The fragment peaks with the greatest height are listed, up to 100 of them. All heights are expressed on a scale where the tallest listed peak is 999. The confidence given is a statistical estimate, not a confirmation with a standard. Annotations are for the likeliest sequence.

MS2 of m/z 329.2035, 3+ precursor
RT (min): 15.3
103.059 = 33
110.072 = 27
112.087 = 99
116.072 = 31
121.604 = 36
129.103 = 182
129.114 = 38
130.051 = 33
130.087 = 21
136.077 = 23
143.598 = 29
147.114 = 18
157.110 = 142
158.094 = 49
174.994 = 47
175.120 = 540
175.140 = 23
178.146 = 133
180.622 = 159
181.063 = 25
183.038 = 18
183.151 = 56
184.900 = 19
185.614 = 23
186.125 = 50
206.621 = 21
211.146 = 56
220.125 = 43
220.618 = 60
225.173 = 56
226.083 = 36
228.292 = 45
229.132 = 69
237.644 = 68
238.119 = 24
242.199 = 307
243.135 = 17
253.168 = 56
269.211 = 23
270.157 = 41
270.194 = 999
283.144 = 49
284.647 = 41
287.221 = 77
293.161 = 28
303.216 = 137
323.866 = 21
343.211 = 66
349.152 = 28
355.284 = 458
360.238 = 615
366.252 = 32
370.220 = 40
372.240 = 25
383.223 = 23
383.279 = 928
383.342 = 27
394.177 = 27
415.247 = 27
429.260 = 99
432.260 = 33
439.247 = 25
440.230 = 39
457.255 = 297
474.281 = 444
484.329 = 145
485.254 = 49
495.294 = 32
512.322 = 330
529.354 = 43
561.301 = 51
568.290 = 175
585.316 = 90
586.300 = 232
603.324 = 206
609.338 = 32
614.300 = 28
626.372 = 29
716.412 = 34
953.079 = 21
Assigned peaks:
175.120,y1 +R
303.216,y2 +K
360.238,y3 +G
180.622,y3(2+)
474.281,y4 +N
237.644,y4(2+)
603.324,y5 +E
716.412,y6 +I
415.247,y7(2+) +L
270.194,b2 +RL
383.279,b3 +I
512.322,b4 +E
626.372,b5 +N
157.110,y1-H2O
158.094,y1-NH3
143.598,y2-NH3(2+)
343.211,y3-NH3
457.255,y4-NH3
229.132,y4-NH3(2+)
585.316,y5-H2O
586.300,y5-NH3
293.161,y5-H2O(2+)
253.168,b2-NH3
366.252,b3-NH3
495.294,b4-NH3
609.338,b5-NH3
129.114,a1
242.199,a2
355.284,a3
484.329,a4
186.125,int GK
243.135,int IE
112.087,immonium R-NH3
Putative peptide: RLIENGKR
Reliability: confident
Alternatives: none
Chemical formula: C41H76N16O12
Error: +5.9 ppm
Intensity explained: 77%
Cleavages seen: 7 of 7
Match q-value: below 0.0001

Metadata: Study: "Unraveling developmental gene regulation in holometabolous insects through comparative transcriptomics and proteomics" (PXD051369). In terms of species, the sample is from Bombyx mori. Recorded for this sample: material: whole animal; time: egg, freshly laid (white); stage: egg. Cleavage enzyme: trypsin. Setup: Orbitrap Exploris 480, HCD.